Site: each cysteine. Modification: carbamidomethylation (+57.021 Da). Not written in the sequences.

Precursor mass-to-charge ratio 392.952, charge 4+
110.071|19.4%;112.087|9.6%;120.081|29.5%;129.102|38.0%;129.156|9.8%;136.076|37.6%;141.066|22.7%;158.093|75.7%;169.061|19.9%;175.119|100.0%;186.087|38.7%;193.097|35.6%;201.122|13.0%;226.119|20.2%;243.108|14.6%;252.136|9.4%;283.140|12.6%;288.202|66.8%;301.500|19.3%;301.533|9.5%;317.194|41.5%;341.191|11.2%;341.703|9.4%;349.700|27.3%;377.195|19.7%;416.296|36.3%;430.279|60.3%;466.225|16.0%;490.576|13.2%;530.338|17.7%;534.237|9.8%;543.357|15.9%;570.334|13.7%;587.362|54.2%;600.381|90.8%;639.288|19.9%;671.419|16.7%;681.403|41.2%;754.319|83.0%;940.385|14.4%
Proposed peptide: VGYRFDDEGNKIR 0.99
PTMs: none; Chemical formula: C68H105N21O22; Bonds covered: 6 of 12; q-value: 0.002; Neutral mass: 1567.779 Da
Peak labels: 175.119 y(1), 158.093 y(1)-NH3, 288.202 y(2), 587.362 y(5), 129.102 a(2), 136.076 imm Y, 416.296 y(3), 120.081 imm F, 349.700 y(6)-H2O 2+, 377.195 internal GYR, 530.338 y(4), 570.334 y(5)-NH3, 490.576 y(12) 3+, 112.087 imm R-NH3

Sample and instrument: Sample organism: Streptomyces peucetius subsp. caesius. Peptides were produced with trypsin as the protease. Fragmentation by HCD; spectra measured on Q Exactive HF.